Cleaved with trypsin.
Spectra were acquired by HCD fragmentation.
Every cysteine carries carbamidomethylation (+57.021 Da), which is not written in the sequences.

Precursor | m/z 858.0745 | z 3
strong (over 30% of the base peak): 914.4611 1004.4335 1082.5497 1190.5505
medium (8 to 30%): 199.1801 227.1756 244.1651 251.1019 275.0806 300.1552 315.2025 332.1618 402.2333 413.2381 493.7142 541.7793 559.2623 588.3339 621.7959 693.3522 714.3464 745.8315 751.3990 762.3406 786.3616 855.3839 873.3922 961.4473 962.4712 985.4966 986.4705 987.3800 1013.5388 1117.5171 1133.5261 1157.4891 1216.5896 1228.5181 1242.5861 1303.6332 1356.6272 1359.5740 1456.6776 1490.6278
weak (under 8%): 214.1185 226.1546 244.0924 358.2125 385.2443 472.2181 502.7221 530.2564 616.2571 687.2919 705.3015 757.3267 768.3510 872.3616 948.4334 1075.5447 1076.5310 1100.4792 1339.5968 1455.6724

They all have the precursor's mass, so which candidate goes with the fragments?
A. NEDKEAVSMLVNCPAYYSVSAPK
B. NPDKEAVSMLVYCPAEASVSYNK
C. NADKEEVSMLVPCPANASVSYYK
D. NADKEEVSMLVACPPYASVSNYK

Candidate A.

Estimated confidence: confident
Fragment annotation:
214.1185,int. VN
226.1546,y2-H2O
244.0924,b2
244.1651,y2
251.1019,int. YS
275.0806,int. NC
300.1552,int. EAV
315.2025,y3
332.1618,int. SML
402.2333,y4
493.7142,b9-H2O 2+
502.7221,b9 2+
541.7793,y10 2+
559.2623,b10 2+
588.3339,y6
616.2571,b5
621.7959,y11 2+
687.2919,b6
745.8315,b13 2+
751.3990,y7
768.3510,b7-H2O
786.3616,b7
855.3839,b8-H2O
873.3922,b8
914.4611,y8
985.4966,y9
1004.4335,b9
1082.5497,y10
1117.5171,b10
1216.5896,b11
1242.5861,y11
1339.5968,y12-NH3
1356.6272,y12